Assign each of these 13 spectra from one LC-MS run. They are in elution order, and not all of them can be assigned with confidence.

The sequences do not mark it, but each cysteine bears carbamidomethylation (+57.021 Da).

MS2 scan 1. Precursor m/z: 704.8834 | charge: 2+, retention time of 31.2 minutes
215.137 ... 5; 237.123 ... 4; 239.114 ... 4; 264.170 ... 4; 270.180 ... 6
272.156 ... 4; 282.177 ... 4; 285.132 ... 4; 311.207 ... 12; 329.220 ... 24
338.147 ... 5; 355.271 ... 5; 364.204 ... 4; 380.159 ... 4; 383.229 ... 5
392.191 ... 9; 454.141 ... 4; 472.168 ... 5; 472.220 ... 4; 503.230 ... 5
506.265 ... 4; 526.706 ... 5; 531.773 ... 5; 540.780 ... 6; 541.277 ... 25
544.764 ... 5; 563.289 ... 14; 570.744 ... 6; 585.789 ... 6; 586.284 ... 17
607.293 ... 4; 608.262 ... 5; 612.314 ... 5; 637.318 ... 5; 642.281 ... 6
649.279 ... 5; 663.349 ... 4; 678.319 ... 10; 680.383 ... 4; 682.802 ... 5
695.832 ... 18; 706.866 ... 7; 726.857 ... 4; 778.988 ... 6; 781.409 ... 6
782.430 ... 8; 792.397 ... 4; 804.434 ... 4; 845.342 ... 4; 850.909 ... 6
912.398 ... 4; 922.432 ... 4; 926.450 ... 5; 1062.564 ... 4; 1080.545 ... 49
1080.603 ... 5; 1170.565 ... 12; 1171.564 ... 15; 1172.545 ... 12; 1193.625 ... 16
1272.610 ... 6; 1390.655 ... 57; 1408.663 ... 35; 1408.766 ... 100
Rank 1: SKLPAMTAYGITR [0.90]
Mass error: -1.5 ppm
Share of listed intensity explained: 36%
Bond coverage: 4 of 12
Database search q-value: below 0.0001
Peak labels: 1408.766 prec | 1080.545 y10 | 329.220 b3 | 1193.625 y11 | 311.207 b3-H2O | 782.430 b8-H2O | 781.409 y7 | 540.780 y10²⁺ | 531.773 y10-H2O²⁺ | 472.220 int. PAMTA | 663.349 y6-NH3 | 680.383 y6

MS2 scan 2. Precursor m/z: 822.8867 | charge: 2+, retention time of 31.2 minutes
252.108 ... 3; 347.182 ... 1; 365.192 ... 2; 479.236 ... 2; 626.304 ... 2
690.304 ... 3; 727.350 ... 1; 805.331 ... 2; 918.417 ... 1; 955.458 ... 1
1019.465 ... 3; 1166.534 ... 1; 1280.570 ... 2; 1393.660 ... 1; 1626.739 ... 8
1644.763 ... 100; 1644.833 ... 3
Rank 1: HNLNFTIDAEEADR [0.99]
Mass error: +3.0 ppm
Share of listed intensity explained: 92%
Bond coverage: 7 of 13
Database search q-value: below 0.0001
Peak labels: 1644.763 prec | 1019.465 y9 | 690.304 y6 | 252.108 b2 | 626.304 b5 | 805.331 y7 | 479.236 b4 | 365.192 b3 | 1280.570 y11 | 918.417 y8 | 1166.534 y10 | 347.182 b3-H2O | 1393.660 y12 | 955.458 b8 | 727.350 b6

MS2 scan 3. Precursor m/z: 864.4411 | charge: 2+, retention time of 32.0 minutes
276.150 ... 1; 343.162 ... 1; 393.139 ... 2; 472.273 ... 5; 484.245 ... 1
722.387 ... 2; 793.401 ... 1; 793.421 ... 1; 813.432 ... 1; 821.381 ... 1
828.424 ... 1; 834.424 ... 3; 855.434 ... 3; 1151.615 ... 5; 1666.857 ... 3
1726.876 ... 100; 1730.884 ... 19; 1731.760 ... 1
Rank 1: YNDLAPNKPAVDWPK [0.60]
Peak labels: 1151.615 y10 | 855.434 prec-H2O²⁺ | 393.139 b3

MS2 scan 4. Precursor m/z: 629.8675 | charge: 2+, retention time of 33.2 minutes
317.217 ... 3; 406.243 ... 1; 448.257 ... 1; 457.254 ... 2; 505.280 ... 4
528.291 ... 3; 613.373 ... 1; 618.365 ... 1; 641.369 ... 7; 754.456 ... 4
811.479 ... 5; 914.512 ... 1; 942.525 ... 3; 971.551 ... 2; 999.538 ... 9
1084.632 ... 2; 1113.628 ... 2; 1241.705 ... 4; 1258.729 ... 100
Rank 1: RVSNALLGMGIK [0.99]
Mass error: -1.8 ppm
Share of listed intensity explained: 95%
Bond coverage: 7 of 11
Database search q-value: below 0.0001
Peak labels: 1258.729 prec | 999.538 b10 | 641.369 b6 | 811.479 b8 | 754.456 b7 | 505.280 y5 | 528.291 b5 | 317.217 y3 | 942.525 b9 | 1084.632 y11-H2O | 457.254 b4 | 971.551 a10 | 618.365 y6 | 613.373 a6 | 406.243 b8²⁺ | 448.257 y4

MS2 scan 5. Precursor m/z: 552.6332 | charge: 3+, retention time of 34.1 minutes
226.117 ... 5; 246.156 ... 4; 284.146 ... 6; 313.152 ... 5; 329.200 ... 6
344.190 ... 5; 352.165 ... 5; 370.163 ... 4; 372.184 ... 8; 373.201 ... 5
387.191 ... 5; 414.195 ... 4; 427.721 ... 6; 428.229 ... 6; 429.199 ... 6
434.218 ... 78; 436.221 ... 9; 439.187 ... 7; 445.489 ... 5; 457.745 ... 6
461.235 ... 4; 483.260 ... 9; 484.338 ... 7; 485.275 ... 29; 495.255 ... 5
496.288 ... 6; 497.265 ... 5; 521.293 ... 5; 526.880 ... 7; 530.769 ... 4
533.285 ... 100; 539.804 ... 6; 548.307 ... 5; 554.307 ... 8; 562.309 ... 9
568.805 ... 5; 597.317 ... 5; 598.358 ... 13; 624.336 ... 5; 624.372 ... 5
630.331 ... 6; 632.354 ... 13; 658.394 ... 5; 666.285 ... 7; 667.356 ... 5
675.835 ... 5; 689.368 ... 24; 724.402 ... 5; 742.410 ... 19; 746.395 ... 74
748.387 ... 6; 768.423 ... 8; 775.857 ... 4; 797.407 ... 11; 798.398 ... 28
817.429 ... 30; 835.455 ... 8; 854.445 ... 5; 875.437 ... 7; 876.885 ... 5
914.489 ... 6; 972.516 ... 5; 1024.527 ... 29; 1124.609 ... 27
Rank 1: GKDAILSGPAGGVVGMAR [0.99]
Mass error: -2.8 ppm
Share of listed intensity explained: 60%
Bond coverage: 11 of 17
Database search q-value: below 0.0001
Peak labels: 533.285 y5 | 434.218 y4 | 746.395 y8 | 817.429 y9 | 1024.527 b12 | 485.275 b5 | 689.368 y7 | 742.410 b8 | 632.354 y6 | 598.358 b6 | 562.309 b13²⁺ | 372.184 b4 | 914.489 y10 | 457.745 y10²⁺ | 313.152 int. SGPA | 226.117 int. GPA | 724.402 b8-H2O | 344.190 a4 | 246.156 y2

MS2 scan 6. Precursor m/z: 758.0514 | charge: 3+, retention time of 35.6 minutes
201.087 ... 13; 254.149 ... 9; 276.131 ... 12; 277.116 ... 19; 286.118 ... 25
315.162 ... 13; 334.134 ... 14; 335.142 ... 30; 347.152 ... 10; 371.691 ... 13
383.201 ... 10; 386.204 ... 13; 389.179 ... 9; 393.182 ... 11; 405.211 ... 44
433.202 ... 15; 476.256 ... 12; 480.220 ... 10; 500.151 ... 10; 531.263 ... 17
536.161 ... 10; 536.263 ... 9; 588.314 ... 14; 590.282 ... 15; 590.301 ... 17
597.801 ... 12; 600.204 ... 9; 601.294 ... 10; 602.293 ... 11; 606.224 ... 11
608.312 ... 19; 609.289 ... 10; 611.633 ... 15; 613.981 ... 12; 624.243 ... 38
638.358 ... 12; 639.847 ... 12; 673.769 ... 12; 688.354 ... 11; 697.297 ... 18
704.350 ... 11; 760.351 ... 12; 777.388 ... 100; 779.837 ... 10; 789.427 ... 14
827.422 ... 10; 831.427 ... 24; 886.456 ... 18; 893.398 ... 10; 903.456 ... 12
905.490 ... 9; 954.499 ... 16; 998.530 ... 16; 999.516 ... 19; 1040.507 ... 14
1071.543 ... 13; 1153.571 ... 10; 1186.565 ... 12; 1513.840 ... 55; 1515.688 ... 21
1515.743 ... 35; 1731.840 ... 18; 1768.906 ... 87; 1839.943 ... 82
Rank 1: FEGVAPGAYAVAVSHDLNGNRK [0.90]
Mass error: -3.2 ppm
Share of listed intensity explained: 37%
Bond coverage: 7 of 21
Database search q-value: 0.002
Peak labels: 777.388 b16-H2O²⁺ | 1768.906 y17 | 1839.943 y18 | 405.211 a4 | 277.116 b2 | 998.530 y20²⁺ | 433.202 b4 | 334.134 b3 | 1040.507 y9 | 588.314 y5 | 827.422 y16-H2O²⁺ | 601.294 b6 | 480.220 int. HDLN | 389.179 int. PGAY

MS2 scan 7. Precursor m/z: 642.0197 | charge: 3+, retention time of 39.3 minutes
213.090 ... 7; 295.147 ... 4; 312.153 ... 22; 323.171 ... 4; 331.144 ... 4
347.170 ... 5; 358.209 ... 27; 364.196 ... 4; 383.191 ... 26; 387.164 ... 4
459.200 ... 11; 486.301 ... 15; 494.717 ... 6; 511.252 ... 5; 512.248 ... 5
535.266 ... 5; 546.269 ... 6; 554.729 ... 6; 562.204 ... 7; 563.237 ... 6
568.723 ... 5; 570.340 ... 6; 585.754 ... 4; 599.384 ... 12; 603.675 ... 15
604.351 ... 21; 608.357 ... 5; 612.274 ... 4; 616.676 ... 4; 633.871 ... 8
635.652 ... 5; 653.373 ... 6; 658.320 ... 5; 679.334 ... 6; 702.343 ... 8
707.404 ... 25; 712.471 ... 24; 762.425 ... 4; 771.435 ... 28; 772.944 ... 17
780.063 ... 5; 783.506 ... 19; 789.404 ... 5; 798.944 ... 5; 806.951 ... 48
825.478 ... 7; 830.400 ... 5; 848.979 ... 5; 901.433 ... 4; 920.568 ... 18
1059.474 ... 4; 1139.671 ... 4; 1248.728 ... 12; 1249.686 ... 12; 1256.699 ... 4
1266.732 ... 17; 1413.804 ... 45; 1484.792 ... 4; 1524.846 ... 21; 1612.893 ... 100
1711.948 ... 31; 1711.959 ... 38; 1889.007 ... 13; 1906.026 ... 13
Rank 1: DPVAQFQAFHALLKPGGK [0.99]
Mass error: +0.3 ppm
Share of listed intensity explained: 64%
Bond coverage: 12 of 17
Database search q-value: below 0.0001
Peak labels: 1612.893 y15 | 806.951 y15²⁺ | 1413.804 y13 | 1711.959 y16 | 771.435 y14²⁺ | 358.209 y4 | 383.191 b4 | 707.404 y13²⁺ | 712.471 y7 | 312.153 b3 | 1524.846 y14-NH3 | 783.506 y8 | 920.568 y9 | 1266.732 y12 | 486.301 y5 | 603.675 y17³⁺ | 599.384 y6 | 633.871 y12²⁺ | 213.090 b2 | 347.170 int. AQF | 511.252 b5 | 658.320 b6

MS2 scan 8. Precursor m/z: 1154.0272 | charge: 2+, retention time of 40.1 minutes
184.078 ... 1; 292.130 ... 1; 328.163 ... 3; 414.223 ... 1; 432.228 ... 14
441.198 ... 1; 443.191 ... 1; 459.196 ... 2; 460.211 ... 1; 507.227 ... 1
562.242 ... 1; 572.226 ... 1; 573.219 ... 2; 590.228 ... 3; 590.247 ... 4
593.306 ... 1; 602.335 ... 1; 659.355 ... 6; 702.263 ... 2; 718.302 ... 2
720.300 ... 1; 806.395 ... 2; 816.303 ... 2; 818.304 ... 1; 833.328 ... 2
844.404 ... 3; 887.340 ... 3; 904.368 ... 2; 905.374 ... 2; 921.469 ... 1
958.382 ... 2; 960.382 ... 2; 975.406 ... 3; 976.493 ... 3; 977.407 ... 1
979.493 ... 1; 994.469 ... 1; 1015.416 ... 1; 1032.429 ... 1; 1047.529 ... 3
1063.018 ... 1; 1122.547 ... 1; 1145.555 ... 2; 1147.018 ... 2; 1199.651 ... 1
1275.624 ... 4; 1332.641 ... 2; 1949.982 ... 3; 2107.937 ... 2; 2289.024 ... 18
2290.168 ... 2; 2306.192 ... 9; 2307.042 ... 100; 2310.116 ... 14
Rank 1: QAQMMQDAAGPMAGLM(+15.99)GGLPGMK [0.99]
Mass error: +2.1 ppm
Share of listed intensity explained: 68%
Bond coverage: 15 of 22
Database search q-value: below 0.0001
Peak labels: 2307.042 prec | 432.228 y4 | 659.355 y7 | 1275.624 y13 | 590.247 b5 | 976.493 y10 | 887.340 b8-NH3 | 975.406 b9 | 1047.529 y11 | 328.163 b3 | 2107.937 y21 | 1332.641 y14 | 806.395 y8 | 459.196 b4 | 718.302 b6 | 958.382 b9-NH3 | 816.303 b7-NH3 | 573.219 b5-NH3 | 833.328 b7 | 904.368 b8 | 572.226 b5-H2O | 602.335 y6 | 1032.429 b10 | 441.198 b4-H2O | 1015.416 b10-NH3

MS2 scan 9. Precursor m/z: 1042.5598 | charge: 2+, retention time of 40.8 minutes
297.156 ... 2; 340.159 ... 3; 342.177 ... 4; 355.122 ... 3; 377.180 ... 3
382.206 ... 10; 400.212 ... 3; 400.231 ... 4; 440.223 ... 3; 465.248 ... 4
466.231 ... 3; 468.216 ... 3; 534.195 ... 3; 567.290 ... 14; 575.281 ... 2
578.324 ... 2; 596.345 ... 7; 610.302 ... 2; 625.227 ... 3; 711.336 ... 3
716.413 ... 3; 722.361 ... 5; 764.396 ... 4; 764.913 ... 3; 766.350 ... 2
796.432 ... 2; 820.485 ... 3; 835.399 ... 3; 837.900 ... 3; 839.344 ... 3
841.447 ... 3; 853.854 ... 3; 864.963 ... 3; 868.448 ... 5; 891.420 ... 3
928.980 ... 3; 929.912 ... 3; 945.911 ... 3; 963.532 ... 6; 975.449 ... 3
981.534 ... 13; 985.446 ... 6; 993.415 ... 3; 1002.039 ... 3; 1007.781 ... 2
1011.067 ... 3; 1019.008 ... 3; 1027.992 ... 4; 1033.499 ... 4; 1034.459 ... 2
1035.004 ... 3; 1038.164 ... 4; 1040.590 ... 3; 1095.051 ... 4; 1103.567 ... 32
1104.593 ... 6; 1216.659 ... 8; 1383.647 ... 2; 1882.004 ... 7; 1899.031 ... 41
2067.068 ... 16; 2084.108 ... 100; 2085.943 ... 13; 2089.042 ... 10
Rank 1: GQPGQVTLSLPATLGEM(+15.99)IQK [0.90]
Mass error: +3.2 ppm
Share of listed intensity explained: 57%
Bond coverage: 6 of 19
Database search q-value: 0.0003
Peak labels: 2084.108 prec | 1899.031 y18 | 1103.567 y10 | 567.290 b6 | 981.534 b10 | 382.206 int. PGQV | 1216.659 y11 | 1882.004 y18-NH3 | 963.532 b10-H2O | 868.448 b9 | 764.396 b8-NH3 | 440.223 a5 | 468.216 b5 | 340.159 b4

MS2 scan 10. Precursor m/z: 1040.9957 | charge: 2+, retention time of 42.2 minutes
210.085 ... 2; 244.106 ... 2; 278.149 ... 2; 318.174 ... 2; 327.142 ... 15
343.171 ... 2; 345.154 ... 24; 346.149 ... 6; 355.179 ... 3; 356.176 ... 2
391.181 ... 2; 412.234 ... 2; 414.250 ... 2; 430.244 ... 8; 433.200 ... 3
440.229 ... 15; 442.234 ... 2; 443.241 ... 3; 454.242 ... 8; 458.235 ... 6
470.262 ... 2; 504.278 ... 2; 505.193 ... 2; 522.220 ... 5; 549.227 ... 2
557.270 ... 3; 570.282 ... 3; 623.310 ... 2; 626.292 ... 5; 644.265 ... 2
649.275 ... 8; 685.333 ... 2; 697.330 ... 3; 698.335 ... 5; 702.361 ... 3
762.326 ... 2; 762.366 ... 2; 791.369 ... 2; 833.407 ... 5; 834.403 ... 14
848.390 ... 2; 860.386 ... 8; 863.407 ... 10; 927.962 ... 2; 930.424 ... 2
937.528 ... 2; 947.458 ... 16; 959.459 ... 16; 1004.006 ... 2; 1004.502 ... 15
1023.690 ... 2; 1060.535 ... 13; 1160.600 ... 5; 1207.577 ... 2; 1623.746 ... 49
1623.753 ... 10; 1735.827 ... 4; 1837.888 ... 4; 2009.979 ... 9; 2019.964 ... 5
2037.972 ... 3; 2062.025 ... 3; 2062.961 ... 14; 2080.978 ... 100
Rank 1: GWTIPFGDSASVTITDDNGK [0.99]
Mass error: +0.9 ppm
Share of listed intensity explained: 52%
Bond coverage: 10 of 19
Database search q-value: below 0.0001
Peak labels: 2080.978 prec | 1623.746 y16 | 345.154 b3 | 327.142 b3-H2O | 440.229 b4-H2O | 863.407 y8 | 430.244 a4 | 649.275 y6 | 458.235 b4 | 1837.888 y18 | 433.200 y4 | 702.361 b6 | 762.366 y7 | 1207.577 y12 | 244.106 b2 | 318.174 y3

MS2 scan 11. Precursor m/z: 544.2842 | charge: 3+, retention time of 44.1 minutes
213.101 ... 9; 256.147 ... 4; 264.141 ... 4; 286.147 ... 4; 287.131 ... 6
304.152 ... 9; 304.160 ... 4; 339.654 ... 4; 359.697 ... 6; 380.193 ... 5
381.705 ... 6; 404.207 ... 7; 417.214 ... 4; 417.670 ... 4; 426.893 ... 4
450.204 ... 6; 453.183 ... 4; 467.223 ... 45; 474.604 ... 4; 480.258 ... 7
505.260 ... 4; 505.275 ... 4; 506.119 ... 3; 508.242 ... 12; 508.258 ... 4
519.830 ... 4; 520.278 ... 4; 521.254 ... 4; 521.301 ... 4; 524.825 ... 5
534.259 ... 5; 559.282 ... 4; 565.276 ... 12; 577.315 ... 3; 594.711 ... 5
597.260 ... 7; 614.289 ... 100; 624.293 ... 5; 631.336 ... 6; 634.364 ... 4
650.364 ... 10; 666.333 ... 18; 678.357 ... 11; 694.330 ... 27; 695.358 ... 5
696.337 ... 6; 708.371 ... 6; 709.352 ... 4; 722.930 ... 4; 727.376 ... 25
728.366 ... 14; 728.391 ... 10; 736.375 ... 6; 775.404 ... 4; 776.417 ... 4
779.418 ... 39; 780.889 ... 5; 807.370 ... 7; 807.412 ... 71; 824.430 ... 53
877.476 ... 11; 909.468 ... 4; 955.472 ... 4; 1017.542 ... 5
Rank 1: AGLEHWLPLFYER [0.99]
Mass error: +0.2 ppm
Share of listed intensity explained: 63%
Bond coverage: 8 of 12
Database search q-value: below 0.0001
Peak labels: 614.289 y4 | 807.412 b7 | 824.430 y6 | 467.223 y3 | 779.418 a7 | 694.330 b6 | 727.376 y5 | 666.333 a6 | 480.258 a5 | 404.207 b7²⁺ | 597.260 y4-NH3 | 287.131 y2-NH3 | 450.204 y3-NH3 | 695.358 y10²⁺ | 380.193 int. LEH | 1017.542 b9 | 508.258 b5 | 286.147 y2-H2O | 304.160 y2

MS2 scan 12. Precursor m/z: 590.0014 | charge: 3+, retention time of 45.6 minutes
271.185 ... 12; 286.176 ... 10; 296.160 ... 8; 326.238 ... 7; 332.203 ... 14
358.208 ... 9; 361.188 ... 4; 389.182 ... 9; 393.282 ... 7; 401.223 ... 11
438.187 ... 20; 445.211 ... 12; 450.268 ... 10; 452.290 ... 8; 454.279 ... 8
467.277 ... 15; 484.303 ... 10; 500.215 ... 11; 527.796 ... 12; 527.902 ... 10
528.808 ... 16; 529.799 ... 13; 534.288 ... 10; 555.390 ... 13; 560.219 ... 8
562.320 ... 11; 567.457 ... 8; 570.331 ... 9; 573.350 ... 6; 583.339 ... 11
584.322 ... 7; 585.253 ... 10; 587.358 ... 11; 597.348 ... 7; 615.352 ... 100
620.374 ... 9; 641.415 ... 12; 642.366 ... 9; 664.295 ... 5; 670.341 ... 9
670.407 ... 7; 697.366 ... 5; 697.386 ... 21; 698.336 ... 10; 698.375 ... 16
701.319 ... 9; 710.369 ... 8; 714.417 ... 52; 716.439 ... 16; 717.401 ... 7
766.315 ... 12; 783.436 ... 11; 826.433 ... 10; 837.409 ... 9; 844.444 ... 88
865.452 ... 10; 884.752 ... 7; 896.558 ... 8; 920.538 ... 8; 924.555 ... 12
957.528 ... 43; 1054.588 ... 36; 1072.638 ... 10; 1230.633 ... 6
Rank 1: KELLMVPLFGWHGLK [0.90]
Mass error: -4.6 ppm
Share of listed intensity explained: 49%
Bond coverage: 6 of 14
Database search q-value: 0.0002
Peak labels: 615.352 b5 | 844.444 y7 | 714.417 b6 | 957.528 y8 | 1054.588 y9 | 697.386 y6 | 438.187 int. GWHG | 467.277 b4-NH3 | 527.796 y9²⁺ | 924.555 b8 | 587.358 a5 | 454.279 y4 | 896.558 a8 | 597.348 b5-H2O | 584.322 prec-NH3³⁺ | 717.401 b12-H2O²⁺

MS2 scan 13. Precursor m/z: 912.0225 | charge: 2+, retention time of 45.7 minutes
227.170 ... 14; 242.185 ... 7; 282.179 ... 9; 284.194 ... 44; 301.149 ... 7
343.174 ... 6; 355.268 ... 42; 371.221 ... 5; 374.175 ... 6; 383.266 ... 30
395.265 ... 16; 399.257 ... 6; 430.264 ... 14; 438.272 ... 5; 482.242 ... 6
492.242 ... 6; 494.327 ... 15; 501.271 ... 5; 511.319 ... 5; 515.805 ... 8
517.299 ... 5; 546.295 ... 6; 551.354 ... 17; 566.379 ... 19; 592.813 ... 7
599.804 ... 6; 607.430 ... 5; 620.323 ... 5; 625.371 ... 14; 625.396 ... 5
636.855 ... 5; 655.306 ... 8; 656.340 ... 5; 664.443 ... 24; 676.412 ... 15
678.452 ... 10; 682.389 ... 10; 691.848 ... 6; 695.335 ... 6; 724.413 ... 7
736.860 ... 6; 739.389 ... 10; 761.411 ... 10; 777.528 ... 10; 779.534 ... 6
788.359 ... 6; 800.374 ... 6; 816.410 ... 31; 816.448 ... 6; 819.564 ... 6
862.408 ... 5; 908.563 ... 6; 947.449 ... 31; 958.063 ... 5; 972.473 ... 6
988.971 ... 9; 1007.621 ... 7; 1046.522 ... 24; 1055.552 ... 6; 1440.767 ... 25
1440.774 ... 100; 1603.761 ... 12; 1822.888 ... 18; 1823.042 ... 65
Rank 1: LLGVPALIVMPSDSPSVK [0.99]
Mass error: +1.7 ppm
Share of listed intensity explained: 57%
Bond coverage: 9 of 17
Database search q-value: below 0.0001
Peak labels: 1440.774 y14 | 1823.042 prec | 284.194 b3 | 355.268 a4 | 816.410 y8 | 947.449 y9 | 383.266 b4 | 1046.522 y10 | 664.443 b7 | 551.354 b6 | 395.265 int. PALI | 625.371 int. PALIVM | 430.264 y4 | 777.528 b8 | 761.411 y15-H2O²⁺ | 1007.621 b10 | 636.855 y12²⁺ | 517.299 y5

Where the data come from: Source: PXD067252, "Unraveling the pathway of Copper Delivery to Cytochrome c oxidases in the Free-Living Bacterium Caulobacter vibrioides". Derived from Caulobacter vibrioides NA1000. Sample details: strain: NA1000; material: whole cells. Proteins were digested with trypsin. The peptides were measured on timsTOF Pro.